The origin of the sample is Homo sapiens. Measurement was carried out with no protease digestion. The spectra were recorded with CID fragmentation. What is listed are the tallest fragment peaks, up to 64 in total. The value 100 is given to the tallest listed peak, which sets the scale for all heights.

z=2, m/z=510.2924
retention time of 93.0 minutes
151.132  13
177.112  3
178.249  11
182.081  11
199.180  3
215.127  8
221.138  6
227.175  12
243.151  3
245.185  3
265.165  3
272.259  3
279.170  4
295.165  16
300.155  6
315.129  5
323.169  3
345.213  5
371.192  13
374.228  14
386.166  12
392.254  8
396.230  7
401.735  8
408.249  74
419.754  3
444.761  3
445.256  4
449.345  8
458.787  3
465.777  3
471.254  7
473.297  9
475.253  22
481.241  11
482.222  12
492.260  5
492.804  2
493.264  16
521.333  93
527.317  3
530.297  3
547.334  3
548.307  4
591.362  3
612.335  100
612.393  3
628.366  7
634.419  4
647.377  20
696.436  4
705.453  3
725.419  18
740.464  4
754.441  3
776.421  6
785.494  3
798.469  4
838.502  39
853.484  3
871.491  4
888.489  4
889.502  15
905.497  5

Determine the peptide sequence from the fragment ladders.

The precursor has m/z 510.2924 and charge 2+, which gives a neutral mass of 1018.570 Da.

y ions read from the C-terminal end; the starting point is water plus a proton (19.018):
y1 182.081: +163.063 = Y
y2 295.165: +113.084 = L/I
y3 408.249: +113.084 = L/I
y4 521.333: +113.084 = L/I
y5 634.419: +113.086 = L/I
y6 705.453: +71.034 = A
From the last y ion up to MH+: 314.12 = a gap, perhaps Q + W

b ladder, starting at 1.007 for a proton, read from the N-terminus:
b? 315.129: +314.122 = a gap, perhaps Q + W
b? 386.166: +71.037 = A
b? 612.335: +226.169 = tentatively L/I + L/I
b? 725.419: +113.084 = L/I
b? 838.502: +113.083 = L/I
From: last b ion; to: whole peptide (MH+ - H2O); difference: 163.06 = Y

Combined: [314.122 Da]ALLLLY. These steps give only the mass of each gap. L stands for leucine or isoleucine, which have the same mass.

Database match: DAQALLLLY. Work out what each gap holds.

314.122 = DAQ (calculated 314.123)
Total: 1018.570 Da calculated, 1018.570 Da from the precursor.

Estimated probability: 99%
Labelled peaks: b(6) 612.335; y(4) 521.333; y(3) 408.249; b(8) 838.502; b(7) 725.419; y(2) 295.165; b(4) 386.166; b(5)-NH3 482.222; internal LL 227.175; y(1) 182.081; b(5)-H2O 481.241; b(3) 315.129; y(5) 634.419; internal LL-CO 199.180; y(6) 705.453